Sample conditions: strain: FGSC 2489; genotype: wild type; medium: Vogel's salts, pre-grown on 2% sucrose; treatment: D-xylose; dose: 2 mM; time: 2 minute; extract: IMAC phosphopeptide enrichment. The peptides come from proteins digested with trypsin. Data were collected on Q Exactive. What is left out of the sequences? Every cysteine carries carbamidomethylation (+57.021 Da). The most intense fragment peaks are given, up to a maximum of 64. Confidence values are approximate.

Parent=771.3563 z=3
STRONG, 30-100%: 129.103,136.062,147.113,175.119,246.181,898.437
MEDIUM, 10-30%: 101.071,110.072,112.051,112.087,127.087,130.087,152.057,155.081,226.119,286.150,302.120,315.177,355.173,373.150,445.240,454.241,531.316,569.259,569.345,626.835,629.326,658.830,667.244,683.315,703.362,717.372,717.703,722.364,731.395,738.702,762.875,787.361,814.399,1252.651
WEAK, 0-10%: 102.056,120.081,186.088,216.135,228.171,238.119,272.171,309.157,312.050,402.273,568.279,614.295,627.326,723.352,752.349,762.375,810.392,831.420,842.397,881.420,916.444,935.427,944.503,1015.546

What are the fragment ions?
147.113 -> y1 +K, 246.181 -> y2 +V, 402.273 -> y4 +GV, 531.316 -> y5 +E, 703.362 -> y7 +GD, 831.420 -> y8 +Q, 944.503 -> y9 +L, 1015.546 -> y10 +A, 658.830 -> y13 2+ +PGM(ox), 286.150 -> b2 +RE, 667.244 -> b5 +S(ph)VD, 129.103 -> y1-H2O, 130.087 -> y1-NH3, 228.171 -> y2-H2O, 814.399 -> y8-NH3, 1252.651 -> y13-CH4SO, 355.173 -> b3-H3PO4, 454.241 -> b4-H3PO4, 683.315 -> b7-H3PO4, 898.437 -> b9-H3PO4, 842.397 -> b17-H3PO4 2+, 935.427 -> b19-H3PO4 2+, 738.702 -> parent-H3PO4 3+, 614.295 -> PGM(ox)ALQ internal, 101.071 -> immonium Q, 102.056 -> immonium E, 112.087 -> immonium R-NH3

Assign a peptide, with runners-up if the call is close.
RES(ph)VDGGSKPGM(ox)ALQGDEGVVK (confidence 99%)